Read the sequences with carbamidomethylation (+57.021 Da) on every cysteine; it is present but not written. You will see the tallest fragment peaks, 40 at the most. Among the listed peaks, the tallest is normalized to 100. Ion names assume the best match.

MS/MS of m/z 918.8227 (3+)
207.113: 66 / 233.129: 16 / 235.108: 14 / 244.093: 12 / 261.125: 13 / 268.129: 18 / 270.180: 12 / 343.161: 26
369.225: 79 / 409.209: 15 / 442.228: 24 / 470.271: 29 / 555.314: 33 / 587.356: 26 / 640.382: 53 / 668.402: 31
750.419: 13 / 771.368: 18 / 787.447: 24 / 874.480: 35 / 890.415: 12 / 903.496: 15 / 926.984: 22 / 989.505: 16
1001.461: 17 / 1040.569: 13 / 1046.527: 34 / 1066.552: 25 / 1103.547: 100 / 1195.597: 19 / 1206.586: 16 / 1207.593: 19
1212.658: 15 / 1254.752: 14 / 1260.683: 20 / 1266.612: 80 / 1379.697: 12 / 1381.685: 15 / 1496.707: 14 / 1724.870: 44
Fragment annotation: 369.225 = y3 +PPR; 470.271 = y4 +T; 640.382 = y6 +GL; 787.447 = y7 +F; 874.480 = y8 +S; 989.505 = y9 +D; 1046.527 = y10 +G; 1103.547 = y11 +G; 1266.612 = y12 +Y; 1379.697 = y13 +I; 1724.870 = y16 +PTF; 926.984 = y17 2+ +K; 1260.683 = y24 2+; 235.108 = b2 +SF; 207.113 = a2; 270.180 = internal-GVL; 343.161 = internal-PSTG; 442.228 = internal-PSTGV; 555.314 = internal-PSTGVL
Call: SFPSTGVLIKPTFIYGGDSFGLTPPR
ID confidence: very high
Theoretical neutral mass: 2753.4429 Da
Mass error: +1.2 ppm
Share of listed intensity explained: 67%
Bonds covered: 13 of 25
Protein match: NAD(P)-binding domain-containing protein (Esi_0008_0138, D7G711)
Neutral mass: 2753.446 Da
Order not fixed by the main ion series: S1-F2, P3-I9, P11-F13, G21-L22, P24-R26

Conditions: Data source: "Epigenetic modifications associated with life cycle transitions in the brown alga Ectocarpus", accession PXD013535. The sample material stems from Ectocarpus siliculosus. Sample conditions: strain: Ec32; material: histones from isolated nuclei; extract: acid-extracted histones, SDS-PAGE gel band, protease digest. Proteins were digested with trypsin. The instrument was Q Exactive HF-X, and the fragmentation method was HCD.